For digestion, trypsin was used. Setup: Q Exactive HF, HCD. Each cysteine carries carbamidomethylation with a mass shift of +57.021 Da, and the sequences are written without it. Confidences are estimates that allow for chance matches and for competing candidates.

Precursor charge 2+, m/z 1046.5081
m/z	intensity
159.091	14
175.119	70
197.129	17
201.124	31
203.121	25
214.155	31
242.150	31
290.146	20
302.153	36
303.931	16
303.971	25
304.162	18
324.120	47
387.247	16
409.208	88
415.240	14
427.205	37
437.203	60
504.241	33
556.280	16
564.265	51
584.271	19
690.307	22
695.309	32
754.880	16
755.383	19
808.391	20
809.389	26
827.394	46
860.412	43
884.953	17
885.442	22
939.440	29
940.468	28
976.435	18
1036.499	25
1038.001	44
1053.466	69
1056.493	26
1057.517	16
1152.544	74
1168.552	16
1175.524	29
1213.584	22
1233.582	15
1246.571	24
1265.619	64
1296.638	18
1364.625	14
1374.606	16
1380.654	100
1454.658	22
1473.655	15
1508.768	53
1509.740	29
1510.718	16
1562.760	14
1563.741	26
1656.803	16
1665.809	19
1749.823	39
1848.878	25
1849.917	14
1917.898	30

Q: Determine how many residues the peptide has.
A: The peptide is 17 residues long.

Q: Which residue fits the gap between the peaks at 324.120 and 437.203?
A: gap=113.083; residue=leucine or isoleucine (L/I); residue mass=113.084

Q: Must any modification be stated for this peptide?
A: Yes, list cyclisation to pyroglutamate on the N-terminus.

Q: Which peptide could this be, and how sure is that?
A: [-17.0265]-QPDLFKDIVNMLMHHDR, very strong

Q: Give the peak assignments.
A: y(1) = 175.119, y(2) = 290.146, b(3) = 324.120, a(4) = 409.208, y(3) = 427.205, b(4) = 437.203, a(5) = 556.280, y(4) = 564.265, b(5) = 584.271, y(5) = 695.309, y(12)(2+) = 754.880, y(12)(2+) M+1 = 755.383, y(6) = 808.391, b(7)-18 = 809.389, b(7) = 827.394, y(14)(2+) = 884.953, y(7) = 939.440, b(8) = 940.468, p-17(2+) = 1038.001, y(8) = 1053.466, y(9) = 1152.544, y(10) = 1265.619, y(11) = 1380.654, y(12) = 1508.768, b(14) = 1665.809, b(16) = 1917.898

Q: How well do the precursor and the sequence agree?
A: Calculation gives m/z 1046.5088, hence an error of -0.6 ppm.

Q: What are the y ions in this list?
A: y1, y2, y3, y4, y5, y6, y7, y8, y9, y10, y11, y12 and y14.

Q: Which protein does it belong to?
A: Glycogen phosphorylase, muscle form (Pygm, Q9WUB3), residues 755 to 771; it is shared, with other genes numbering 1.